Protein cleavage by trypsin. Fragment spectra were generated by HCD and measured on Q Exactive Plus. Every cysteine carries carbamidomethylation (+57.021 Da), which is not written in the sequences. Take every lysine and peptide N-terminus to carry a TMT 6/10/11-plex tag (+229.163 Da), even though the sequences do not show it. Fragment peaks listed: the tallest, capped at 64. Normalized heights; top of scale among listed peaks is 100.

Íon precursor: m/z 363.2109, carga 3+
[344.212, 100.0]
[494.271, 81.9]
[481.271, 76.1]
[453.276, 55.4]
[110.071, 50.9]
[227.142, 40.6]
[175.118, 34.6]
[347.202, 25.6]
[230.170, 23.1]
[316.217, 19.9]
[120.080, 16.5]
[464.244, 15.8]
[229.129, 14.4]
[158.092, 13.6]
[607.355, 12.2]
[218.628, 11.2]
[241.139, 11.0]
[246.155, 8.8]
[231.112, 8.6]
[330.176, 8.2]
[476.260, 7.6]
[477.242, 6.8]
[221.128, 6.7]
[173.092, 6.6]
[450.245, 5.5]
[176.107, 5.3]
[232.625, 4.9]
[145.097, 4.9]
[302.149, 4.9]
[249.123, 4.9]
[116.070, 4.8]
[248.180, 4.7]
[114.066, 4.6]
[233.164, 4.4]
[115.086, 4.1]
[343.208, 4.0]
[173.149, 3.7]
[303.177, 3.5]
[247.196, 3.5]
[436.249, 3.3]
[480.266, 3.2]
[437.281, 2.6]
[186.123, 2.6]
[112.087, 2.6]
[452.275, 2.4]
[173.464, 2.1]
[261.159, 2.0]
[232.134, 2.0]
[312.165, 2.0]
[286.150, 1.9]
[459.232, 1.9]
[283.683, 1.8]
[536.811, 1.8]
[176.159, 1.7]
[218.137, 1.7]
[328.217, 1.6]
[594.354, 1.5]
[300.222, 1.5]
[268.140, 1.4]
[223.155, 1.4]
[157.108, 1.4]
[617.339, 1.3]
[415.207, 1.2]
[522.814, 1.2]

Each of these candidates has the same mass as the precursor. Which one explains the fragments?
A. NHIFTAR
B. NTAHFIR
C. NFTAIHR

NHIFTAR, choice A. The matched b and y ions number 9 for A, 3 for B and 2 for C.

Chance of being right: 99%
Annotation: 175.12: y1, 246.16: y2, 347.20: y3, 494.27: y4, 607.36: y5, 344.21: b1, 481.27: b2, 241.14: b2^2, 594.35: b3, 157.11: y1-H2O, 158.09: y1-NH3, 229.13: y2-NH3, 330.18: y3-NH3, 476.26: y4-H2O, 477.24: y4-NH3, 464.24: b2-NH3, 232.13: b2-H2O^2, 232.63: b2-NH3^2, 316.22: a1, 453.28: a2, 145.10: internal TA-CO, 173.09: internal TA, 221.13: internal FT-CO, 231.11: internal FT-H2O, 233.16: internal IF-CO, 249.12: internal FT, 261.16: internal IF, 110.07: immonium H, 112.09: immonium R-NH3, 120.08: immonium F, 230.17: tag ion